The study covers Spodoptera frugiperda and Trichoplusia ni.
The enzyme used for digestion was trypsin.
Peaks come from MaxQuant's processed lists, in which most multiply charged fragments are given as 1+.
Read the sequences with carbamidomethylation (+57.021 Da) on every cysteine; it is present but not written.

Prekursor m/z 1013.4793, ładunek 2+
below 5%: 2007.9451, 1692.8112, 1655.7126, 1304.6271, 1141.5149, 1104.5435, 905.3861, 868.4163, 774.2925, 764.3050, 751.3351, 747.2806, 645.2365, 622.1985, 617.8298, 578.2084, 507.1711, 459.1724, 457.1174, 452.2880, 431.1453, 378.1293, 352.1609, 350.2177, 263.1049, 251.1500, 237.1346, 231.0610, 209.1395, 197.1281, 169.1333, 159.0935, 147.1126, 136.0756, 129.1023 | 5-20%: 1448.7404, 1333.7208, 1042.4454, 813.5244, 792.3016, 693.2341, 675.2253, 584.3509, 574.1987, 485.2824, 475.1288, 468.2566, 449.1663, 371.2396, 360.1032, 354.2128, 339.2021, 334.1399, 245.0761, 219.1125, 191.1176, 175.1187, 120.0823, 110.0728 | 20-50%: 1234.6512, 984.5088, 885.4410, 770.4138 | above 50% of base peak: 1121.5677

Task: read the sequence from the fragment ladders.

The precursor is at m/z 1013.4793, its charge is 2+, and its neutral mass is 2024.944 Da.

From a start of water plus a proton (19.018), the y ions read from the C-terminal end:
y1 175.1187: +156.1009 = R
y3 371.2396: +196.1209 = a gap that may be P + V (this step gives no order)
y4 485.2824: +114.0428 = N
y5 584.3509: +99.0685 = V
y 770.4138: +186.0629 = a gap that may be W, or A + D, or E + G (this step gives no order)
y 885.4410: +115.0272 = D
y 984.5088: +99.0678 = V
y 1121.5677: +137.0589 = H
y 1234.6512: +113.0835 = L/I
y 1333.7208: +99.0696 = V
y 1448.7404: +115.0196 = D
y 1692.8112: +244.0708 = a gap that may be D + E, or M(+15.99) + P (this step gives no order)
Remaining mass between the last y ion and MH+: 333.14 = a gap that may be F + W (this step gives no order)

b-ion ladder, read starting at the N-terminus, from a single proton (1.007):
b2 219.1125: +218.1052 = a gap that may be A + F (this step gives no order)
b3 334.1399: +115.0274 = D
b4 449.1663: +115.0264 = D
b5 578.2084: +129.0421 = E
b6 693.2341: +115.0257 = D
b7 792.3016: +99.0675 = V
b8 905.3861: +113.0845 = L/I
b9 1042.4454: +137.0593 = H
b10 1141.5149: +99.0695 = V
b 1655.7126: +514.1977 = an unread stretch
MH+ minus water minus the last b ion: 352.23 = an unread stretch

Putting the steps together: [gap 218.1052]DDEDVLHVD[gap 186.0629]VN[gap 196.1209]R. This is not a full sequence. Each L may be isoleucine.

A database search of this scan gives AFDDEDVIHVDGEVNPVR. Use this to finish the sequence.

The gap of 218.1052 is AF, calculated 218.106.
The gap of 186.0629 is GE, calculated 186.064.
The gap of 196.1209 is PV, calculated 196.121.
Its calculated mass is 2024.944 Da, and the precursor gives 2024.944.

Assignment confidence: confident
Fragment ions: H immonium at 110.0728, F immonium at 120.0823, int(PV-CO) at 169.1333, y(1) at 175.1187, a(2) at 191.1176, int(PV) at 197.1281, int(HV-CO) at 209.1395, b(2) at 219.1125, int(DD) at 231.0610, int(HV) at 237.1346, int(DE) at 245.0761, int(IH) at 251.1500, b(3) at 334.1399, int(VIH) at 350.2177, int(HVD) at 352.1609, y(3)-NH3 at 354.2128, int(DDE) at 360.1032, y(3) at 371.2396, int(FDD) at 378.1293, b(4) at 449.1663, int(DEDV) at 459.1724, y(4)-NH3 at 468.2566, int(DDED) at 475.1288, y(4) at 485.2824, int(FDDE) at 507.1711, b(5) at 578.2084, y(5) at 584.3509, y(11) 2+ at 617.8298, b(6)-H2O at 675.2253, b(6) at 693.2341, a(7) at 764.3050, y(7) at 770.4138, b(7)-H2O at 774.2925, b(7) at 792.3016, y(8)-NH3 at 868.4163, y(8) at 885.4410, b(8) at 905.3861, y(9) at 984.5088, b(9) at 1042.4454, y(10)-NH3 at 1104.5435, y(10) at 1121.5677, b(10) at 1141.5149, y(11) at 1234.6512, y(12) at 1333.7208, y(13) at 1448.7404, b(15) at 1655.7126, y(15) at 1692.8112